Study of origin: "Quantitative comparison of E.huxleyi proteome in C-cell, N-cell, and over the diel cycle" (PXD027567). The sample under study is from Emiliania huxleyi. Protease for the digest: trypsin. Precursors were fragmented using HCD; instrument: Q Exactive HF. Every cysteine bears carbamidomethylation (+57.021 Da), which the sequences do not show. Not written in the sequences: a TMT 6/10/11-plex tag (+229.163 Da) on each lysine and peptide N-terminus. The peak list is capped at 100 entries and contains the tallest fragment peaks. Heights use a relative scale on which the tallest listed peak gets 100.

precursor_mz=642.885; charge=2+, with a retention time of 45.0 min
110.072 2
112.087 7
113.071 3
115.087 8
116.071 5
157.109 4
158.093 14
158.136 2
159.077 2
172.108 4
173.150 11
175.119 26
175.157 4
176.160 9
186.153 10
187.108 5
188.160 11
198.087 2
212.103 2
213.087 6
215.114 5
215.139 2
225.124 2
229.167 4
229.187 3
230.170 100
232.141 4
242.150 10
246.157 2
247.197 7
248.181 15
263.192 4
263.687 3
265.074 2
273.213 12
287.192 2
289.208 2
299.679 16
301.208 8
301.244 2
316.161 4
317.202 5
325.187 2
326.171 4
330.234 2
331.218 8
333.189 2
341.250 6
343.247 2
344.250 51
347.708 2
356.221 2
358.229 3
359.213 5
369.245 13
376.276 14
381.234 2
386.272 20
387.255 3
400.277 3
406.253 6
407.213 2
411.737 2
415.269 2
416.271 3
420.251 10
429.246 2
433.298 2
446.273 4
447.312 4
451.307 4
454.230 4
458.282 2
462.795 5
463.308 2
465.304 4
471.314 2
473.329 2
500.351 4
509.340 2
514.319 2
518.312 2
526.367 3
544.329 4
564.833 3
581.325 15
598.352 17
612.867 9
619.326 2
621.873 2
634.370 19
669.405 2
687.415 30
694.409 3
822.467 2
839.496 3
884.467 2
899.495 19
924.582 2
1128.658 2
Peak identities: 175.119: y1 +R; 232.141: y2 +G; 333.189: y3 +T; 446.273: y4 +L; 687.415: y6 +LQ; 899.495: y8 +PD; 386.272: b1 +R; 598.352: b3 +PD; 356.221: b4++ +L; 839.496: b5 +Q; 420.251: b5++; 157.109: y1-H2O; 158.093: y1-NH3; 215.114: y2-NH3; 316.161: y3-NH3; 429.246: y4-NH3; 669.405: y6-H2O; 581.325: b3-NH3; 694.409: b4-NH3; 347.708: b4-NH3++; 822.467: b5-NH3; 411.737: b5-NH3++; 518.312: b7-H2O++; 634.370: prec-NH3++; 326.171: internal PDL; 454.230: internal PDLQ; 112.087: imm. R-NH3; 230.170: cleaved tag
Putative peptide: RPDLQLTGR
Match confidence: high, 99%
Not ruled out: none
PTMs: only the fixed ones
Theoretical neutral mass: 1283.7513 Da
Intensity explained: 46%
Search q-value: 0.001
Neutral mass: 1283.755 Da